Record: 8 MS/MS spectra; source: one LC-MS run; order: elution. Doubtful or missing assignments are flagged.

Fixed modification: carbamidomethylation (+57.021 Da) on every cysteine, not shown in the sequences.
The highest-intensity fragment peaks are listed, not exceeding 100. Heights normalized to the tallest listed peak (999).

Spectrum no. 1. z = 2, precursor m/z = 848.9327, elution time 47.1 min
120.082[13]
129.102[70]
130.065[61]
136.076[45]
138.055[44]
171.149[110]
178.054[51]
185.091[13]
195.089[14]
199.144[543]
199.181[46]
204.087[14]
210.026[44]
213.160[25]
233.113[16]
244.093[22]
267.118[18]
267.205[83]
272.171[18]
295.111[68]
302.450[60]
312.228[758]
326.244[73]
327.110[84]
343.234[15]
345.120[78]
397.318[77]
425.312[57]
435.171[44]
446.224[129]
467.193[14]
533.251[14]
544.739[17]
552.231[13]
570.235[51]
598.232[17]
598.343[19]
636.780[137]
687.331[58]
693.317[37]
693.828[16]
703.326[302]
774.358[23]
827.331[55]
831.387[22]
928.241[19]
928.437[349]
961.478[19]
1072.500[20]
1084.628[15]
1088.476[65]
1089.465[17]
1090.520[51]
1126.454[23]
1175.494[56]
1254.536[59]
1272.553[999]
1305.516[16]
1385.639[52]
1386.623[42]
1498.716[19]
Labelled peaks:
y9	1175.494
y10	1272.553
y10(2+)	636.780
y11	1385.639
y11(2+)	693.317
y12	1498.716
b2	199.144
b3	312.228
b4	425.312
y10-18	1254.536
a2	171.149
a4	397.318
VI internal	213.160
VII internal	326.244
Best candidate: VVIIPPHDDCTPRR + a sodium ion in place of a proton (+21.982 Da) (site open) (0.40) / other (0.60)
Neutral mass: 1695.851 Da

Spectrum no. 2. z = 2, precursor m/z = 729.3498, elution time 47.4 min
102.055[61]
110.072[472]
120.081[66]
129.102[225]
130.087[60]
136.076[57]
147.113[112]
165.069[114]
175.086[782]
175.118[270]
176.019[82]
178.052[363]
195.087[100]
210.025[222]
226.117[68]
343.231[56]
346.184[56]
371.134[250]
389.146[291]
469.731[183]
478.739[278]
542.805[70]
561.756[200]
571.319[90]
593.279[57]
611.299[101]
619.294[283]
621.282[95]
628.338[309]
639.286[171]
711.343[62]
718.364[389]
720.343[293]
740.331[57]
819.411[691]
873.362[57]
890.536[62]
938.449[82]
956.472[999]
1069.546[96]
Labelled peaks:
y1	175.118
y3	346.184
y5	619.294
y6	718.364
y7	819.411
y8	956.472
y8(2+)	478.739
y9	1069.546
b3	389.146
b5	639.286
b6	740.331
y8-18	938.449
y8-18(2+)	469.731
b3-18	371.134
b5-18	621.282
a1	102.055
precursor-18(2+)	720.343
immonium H	110.072
Best candidate: EGW[Oxidation]IHTVCINGR (0.70) / other (0.30)
Neutral mass: 1456.685 Da

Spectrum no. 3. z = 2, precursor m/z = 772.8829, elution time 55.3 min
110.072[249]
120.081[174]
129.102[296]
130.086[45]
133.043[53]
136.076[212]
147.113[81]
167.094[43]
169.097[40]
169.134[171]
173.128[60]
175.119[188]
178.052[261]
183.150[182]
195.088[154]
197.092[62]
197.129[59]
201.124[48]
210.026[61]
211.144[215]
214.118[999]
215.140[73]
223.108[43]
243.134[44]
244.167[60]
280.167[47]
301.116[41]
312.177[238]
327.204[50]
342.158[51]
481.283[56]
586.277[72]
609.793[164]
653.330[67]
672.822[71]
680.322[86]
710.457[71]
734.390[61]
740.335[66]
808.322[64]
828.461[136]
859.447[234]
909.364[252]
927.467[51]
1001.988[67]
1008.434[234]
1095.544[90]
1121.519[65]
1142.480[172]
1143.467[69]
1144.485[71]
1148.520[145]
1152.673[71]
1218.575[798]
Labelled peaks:
y1	147.113
y6	808.322
y7	909.364
y8	1008.434
y9	1121.519
y10	1218.575
y10(2+)	609.793
b2	214.118
b3	327.204
y1-18	129.102
y1-17	130.086
b2-17	197.092
immonium C(cam)	133.043
Best candidate: VNIPLVTNEECQ[Deamidated]K (0.60) / VNIPLVTN[Deamidated]EECQK (0.35)
Too few site-determining ions to place the modification firmly.
Neutral mass: 1543.751 Da

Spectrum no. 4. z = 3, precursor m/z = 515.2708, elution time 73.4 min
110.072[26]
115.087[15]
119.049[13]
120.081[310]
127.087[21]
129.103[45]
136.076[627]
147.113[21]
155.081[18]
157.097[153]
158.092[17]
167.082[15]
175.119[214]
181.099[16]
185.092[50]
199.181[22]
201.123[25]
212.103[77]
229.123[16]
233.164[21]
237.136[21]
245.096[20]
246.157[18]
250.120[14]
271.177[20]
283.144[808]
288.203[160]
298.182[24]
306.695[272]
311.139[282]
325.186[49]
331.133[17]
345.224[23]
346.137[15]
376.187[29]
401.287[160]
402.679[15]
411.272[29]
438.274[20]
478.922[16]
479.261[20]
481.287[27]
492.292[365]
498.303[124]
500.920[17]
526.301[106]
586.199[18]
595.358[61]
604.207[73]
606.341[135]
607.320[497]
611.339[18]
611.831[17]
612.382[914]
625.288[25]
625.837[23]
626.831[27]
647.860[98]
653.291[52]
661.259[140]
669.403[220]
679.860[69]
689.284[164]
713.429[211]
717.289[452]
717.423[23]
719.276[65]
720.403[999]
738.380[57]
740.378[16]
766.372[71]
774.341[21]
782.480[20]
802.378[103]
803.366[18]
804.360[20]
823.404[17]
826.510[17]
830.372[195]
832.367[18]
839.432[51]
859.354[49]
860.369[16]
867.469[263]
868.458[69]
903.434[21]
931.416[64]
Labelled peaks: -
Best candidate: unassigned
Neutral mass: 1542.791 Da

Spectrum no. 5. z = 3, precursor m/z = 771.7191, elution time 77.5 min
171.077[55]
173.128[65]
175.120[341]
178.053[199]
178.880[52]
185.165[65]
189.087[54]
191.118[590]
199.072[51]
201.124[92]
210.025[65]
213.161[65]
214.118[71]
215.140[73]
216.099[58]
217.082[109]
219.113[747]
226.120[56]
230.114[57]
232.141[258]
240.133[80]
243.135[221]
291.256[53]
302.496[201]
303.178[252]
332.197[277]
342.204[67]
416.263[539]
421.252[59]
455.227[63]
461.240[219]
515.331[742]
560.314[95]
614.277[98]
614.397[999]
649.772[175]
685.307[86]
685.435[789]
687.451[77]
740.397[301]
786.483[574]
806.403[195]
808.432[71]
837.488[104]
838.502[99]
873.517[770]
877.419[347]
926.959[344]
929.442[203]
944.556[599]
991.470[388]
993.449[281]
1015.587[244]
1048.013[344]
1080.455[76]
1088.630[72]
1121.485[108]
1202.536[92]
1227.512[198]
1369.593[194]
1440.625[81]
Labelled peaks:
y1	175.120
y2	232.141
y3	303.178
y4	416.263
y5	515.331
y6	614.397
y7	685.435
y8	786.483
y9	873.517
y10	944.556
y11	1015.587
y18(2+)	877.419
y19(2+)	926.959
y20(2+)	991.470
y21(2+)	1048.013
b2	219.113
b3	332.197
b4	461.240
b5	560.314
b11	1227.512
b13	1369.593
b14	1440.625
b10-18	1080.455
a2	191.118
ST-18 internal	171.077
VI-28 internal	185.165
ST internal	189.087
SE-18 internal	199.072
VI internal	213.161
VN internal	214.118
LE-28 internal	215.140
SE internal	217.082
AAS internal	230.114
LE internal	243.135
LEV internal	342.204
Best candidate: AFLEVNEEGSEAAASTAVVIAGR with a sodium ion in place of a proton (+21.982 Da); the site is not settled (0.90)
Neutral mass: 2312.135 Da

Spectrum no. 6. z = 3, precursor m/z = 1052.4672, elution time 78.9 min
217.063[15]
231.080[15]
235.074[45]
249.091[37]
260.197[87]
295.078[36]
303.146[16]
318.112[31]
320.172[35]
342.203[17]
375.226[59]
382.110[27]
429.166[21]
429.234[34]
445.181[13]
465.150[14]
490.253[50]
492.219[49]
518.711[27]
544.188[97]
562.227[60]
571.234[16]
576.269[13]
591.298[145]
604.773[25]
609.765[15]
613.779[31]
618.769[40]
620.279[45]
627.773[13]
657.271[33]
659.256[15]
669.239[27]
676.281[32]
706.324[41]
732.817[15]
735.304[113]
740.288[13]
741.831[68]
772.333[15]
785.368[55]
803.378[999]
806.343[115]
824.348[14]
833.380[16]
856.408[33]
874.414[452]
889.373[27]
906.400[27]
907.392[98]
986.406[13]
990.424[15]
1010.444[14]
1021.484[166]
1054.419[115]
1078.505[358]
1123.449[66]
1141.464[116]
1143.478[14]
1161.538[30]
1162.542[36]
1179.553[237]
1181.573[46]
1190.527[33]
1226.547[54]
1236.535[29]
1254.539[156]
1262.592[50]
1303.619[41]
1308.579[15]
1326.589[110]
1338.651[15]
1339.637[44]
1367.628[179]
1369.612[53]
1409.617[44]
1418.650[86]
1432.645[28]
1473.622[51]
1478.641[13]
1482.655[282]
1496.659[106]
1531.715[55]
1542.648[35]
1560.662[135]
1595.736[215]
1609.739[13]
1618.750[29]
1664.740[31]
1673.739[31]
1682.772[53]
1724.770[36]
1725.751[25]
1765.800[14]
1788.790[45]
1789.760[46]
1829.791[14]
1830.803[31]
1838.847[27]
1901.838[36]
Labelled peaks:
y2	260.197
y3	375.226
y4	490.253
y5	591.298
y6	706.324
y7	803.378
y8	874.414
y9	1021.484
y10	1078.505
y11	1179.553
y13	1473.622
y14	1560.662
y15	1673.739
y17	1901.838
y27(2+)	1496.659
b2	320.172
b4	492.219
b5	620.279
b6	735.304
b7	806.343
b8	907.392
b9	1054.419
b10	1141.464
b10(2+)	571.234
b11	1254.539
b11(2+)	627.773
b12	1367.628
b13	1482.655
b13(2+)	741.831
b14	1595.736
b15	1682.772
y7-18	785.368
y8-18	856.408
y11-18	1161.538
y14-18	1542.648
y26-18(2+)	1409.617
b2-17	303.146
b8-18	889.373
b9-64	990.424
b9-18(2+)	518.711
b10-18	1123.449
b10-18(2+)	562.227
b11-18	1236.535
b11-18(2+)	618.769
b13-64	1418.650
b13-18(2+)	732.817
b15-17(2+)	833.380
a11	1226.547
a12	1339.637
M[Oxidation]S-18 internal	217.063
TM[Oxidation]-18 internal	231.080
M[Oxidation]S internal	235.074
TM[Oxidation] internal	249.091
MM[Dioxidation] internal	295.078
ILD internal	342.203
SMM[Dioxidation] internal	382.110
SILD internal	429.234
PDTDD internal	544.188
PDTDDL internal	657.271
y11-18+i	1162.542
Best candidate: YRGDQDATM[Oxidation]SILDISMM[Dioxidation]TGFAPDTDDLK (0.65) / YRGDQDATM[Oxidation]SILDISM[Dioxidation]MTGFAPDTDDLK (0.25)
Too few site-determining ions to place the modification firmly.
Neutral mass: 3154.380 Da

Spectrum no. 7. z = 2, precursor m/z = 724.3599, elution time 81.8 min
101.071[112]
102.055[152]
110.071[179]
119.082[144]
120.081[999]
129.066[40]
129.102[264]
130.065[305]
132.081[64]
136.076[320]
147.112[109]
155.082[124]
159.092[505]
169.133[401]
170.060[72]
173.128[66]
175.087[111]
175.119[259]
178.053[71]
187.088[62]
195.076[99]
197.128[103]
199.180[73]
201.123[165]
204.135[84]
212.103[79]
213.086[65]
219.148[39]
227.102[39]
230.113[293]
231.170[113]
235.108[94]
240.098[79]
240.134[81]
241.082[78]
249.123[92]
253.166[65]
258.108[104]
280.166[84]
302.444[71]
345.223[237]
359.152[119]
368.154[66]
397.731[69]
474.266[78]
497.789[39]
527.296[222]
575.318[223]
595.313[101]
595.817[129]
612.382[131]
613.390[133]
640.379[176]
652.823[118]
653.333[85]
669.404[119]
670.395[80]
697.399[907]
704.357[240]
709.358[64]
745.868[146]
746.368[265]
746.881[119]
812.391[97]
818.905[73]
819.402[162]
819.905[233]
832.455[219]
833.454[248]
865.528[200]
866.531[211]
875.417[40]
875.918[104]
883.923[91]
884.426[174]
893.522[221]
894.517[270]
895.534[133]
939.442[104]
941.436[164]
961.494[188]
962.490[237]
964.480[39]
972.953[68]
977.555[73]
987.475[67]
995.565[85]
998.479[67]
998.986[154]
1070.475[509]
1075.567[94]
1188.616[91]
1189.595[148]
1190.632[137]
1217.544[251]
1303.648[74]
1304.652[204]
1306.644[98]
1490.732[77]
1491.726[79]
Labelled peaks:
y2	231.170
b3	368.154
b7	812.391
b8	941.436
b9	1070.475
b10	1217.544
b2-18	213.086
immonium E	102.055
immonium H	110.071
immonium F	120.081
Best candidate: TEHPFTVEEFVL (0.60) / other (0.40)
Neutral mass: 1446.705 Da

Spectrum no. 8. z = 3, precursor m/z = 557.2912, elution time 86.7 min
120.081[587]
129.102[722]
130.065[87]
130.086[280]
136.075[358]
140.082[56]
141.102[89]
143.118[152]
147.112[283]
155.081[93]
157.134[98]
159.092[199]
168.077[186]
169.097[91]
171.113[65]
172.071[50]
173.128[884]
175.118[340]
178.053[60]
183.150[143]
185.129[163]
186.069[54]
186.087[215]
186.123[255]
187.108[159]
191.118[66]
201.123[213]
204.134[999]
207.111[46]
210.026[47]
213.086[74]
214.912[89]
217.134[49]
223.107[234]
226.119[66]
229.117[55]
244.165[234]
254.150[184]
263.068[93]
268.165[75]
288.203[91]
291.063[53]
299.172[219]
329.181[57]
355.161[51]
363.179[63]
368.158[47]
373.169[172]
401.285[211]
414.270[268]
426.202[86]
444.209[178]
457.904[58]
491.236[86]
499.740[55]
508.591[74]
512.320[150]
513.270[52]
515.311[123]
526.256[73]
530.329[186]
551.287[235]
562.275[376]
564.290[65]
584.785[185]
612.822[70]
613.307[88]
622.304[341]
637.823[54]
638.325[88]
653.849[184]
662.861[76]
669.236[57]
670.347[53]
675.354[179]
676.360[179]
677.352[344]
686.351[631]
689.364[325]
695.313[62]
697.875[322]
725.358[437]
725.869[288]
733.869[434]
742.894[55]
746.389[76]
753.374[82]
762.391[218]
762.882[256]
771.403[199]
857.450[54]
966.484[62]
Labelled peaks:
y1	147.112
y2	204.134
y10(2+)	564.290
y11(2+)	637.823
y12(2+)	686.351
y12(3+)	457.904
y13(2+)	742.894
y14(2+)	771.403
b2	186.087
b3	299.172
y1-18	129.102
y1-17	130.086
y2-18	186.123
y2-17	187.108
y12-18(2+)	677.352
y14-18(2+)	762.391
b2-18	168.077
precursor-18(3+)	551.287
GIP internal	268.165
immonium F	120.081
Best candidate: QGIPFFAQVLLVDGK + a calcium ion in place of two protons (+37.947 Da) (site open) (0.90)
Neutral mass: 1668.852 Da

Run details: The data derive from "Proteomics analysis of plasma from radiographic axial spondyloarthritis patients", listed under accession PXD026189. Material from Homo sapiens was analysed. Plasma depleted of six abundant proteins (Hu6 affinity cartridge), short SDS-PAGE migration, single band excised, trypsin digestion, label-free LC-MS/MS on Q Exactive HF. The protein sample was treated with trypsin for digestion. Mass spectrometer: Q Exactive HF.